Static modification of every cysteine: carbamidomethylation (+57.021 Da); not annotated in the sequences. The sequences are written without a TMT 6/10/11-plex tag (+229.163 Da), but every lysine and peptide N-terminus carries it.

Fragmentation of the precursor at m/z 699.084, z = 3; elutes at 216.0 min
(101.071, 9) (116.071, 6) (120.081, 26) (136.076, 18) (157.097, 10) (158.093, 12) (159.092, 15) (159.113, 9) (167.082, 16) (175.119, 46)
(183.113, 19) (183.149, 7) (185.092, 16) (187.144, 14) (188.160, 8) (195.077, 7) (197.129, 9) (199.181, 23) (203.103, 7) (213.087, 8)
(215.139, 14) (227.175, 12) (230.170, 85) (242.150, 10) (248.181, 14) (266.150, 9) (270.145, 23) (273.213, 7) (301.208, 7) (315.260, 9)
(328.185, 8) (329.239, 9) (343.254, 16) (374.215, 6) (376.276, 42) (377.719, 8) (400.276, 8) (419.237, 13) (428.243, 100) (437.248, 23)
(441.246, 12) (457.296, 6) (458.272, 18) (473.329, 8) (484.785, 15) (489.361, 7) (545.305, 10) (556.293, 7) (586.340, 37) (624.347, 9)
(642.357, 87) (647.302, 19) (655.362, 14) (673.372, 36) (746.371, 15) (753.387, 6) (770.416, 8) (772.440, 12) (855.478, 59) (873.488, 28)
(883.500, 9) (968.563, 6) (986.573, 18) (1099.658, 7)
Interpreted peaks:
- 101.071: immonium Q
- 157.097: int(PS-28)
- 158.093: y1-17
- 167.082: int(PS-18)
- 175.119: y1
- 185.092: int(PS)
- 187.144: int(TL-28)
- 197.129: int(TL-18)
- 199.181: int(LL-28)
- 215.139: int(TL)
- 227.175: int(LL)
- 230.170: cleaved tag
- 242.150: int(LQ)
- 315.260: a1
- 343.254: b1
- 400.276: b2
- 441.246: y4-17
- 457.296: b3
- 458.272: y4
- 545.305: y5
- 586.340: b4
- 624.347: y6-18
- 642.357: y6
- 655.362: b5-18
- 673.372: b5
- 753.387: y7-17
- 770.416: y7
- 772.440: b6
- 855.478: b7-18
- 873.488: b7
- 883.500: y8
- 968.563: b8-18
- 986.573: b8
- 1099.658: b9
Peptide call: LGGESVTLLLLQPSPSVR - 0.99
Modified residues: only the fixed ones; Matched intensity: 60%; Cleavages seen: 15 of 17

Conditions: The sample was prepared from Emiliania huxleyi. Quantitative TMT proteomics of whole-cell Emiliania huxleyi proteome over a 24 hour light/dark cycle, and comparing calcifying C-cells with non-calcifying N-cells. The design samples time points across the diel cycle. Proteins were proteolysed with trypsin. The instrument in this experiment was Q Exactive HF; ions were fragmented by HCD.